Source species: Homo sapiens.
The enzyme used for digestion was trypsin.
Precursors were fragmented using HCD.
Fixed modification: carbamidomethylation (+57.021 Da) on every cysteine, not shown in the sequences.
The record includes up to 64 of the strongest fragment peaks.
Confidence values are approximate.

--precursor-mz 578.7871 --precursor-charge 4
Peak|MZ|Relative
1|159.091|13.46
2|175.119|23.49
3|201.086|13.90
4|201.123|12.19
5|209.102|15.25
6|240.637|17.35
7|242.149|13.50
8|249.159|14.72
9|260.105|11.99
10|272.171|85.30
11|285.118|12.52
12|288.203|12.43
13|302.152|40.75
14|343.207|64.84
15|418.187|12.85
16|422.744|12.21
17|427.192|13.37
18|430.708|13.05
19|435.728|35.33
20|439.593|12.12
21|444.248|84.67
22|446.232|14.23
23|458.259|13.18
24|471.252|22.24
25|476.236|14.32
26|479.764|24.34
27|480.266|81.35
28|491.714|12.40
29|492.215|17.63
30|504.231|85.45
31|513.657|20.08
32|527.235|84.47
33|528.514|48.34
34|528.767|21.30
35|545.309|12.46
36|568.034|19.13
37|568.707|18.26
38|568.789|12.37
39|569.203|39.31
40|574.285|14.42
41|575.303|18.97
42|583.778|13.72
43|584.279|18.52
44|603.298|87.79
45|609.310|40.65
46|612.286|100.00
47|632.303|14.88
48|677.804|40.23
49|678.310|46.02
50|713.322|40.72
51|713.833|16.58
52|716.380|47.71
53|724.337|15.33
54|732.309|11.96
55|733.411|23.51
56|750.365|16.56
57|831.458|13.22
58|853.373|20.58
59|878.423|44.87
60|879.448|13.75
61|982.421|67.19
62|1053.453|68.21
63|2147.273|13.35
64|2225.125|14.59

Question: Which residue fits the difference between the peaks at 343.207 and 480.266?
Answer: Spacing 137.059 -> histidine (H), residue mass 137.059.

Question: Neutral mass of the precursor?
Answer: 2311.119 Da = 4 × (m/z − 1.00728).

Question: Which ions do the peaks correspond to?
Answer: 175.12 is y1, 272.17 is y2, 343.21 is y3, 480.27 is y4, 240.64 is y4++, 609.31 is y5, 724.34 is y6, 853.37 is y7, 427.19 is y7++, 982.42 is y8, 491.71 is y8++, 1053.45 is y9, 527.24 is y9++, 583.78 is y10++, 612.29 is y11++, 677.80 is y12++, 713.32 is y13++, 504.23 is b5, 603.30 is b6, 302.15 is b6++, 716.38 is b7, 444.25 is b8++, 479.76 is b9++, 418.19 is y7-H2O++, 435.73 is b8-NH3++, 471.25 is b9-NH3++, 476.24 is a5, 575.30 is a6, 574.29 is parent-H2O++++, 201.09 is internal-AE, 209.10 is internal-AH, 242.15 is internal-GLA, 260.11 is internal-AMG, 584.28 is y10++ isotope, 678.31 is y12++ isotope

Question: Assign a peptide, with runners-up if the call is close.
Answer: {"SAHAHVLK[Carbamyl]AMGLAEEDEHAPR": "almost certain, 99%"}

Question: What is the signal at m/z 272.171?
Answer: The ion observed at m/z 272.171 is y2. It represents the last 2 residues (PR), charge 1+.

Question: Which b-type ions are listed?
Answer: b5, b6, b7, b8 and b9.

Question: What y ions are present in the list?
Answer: y1, y2, y3, y4, y5, y6, y7, y8, y9, y10, y11, y12 and y13.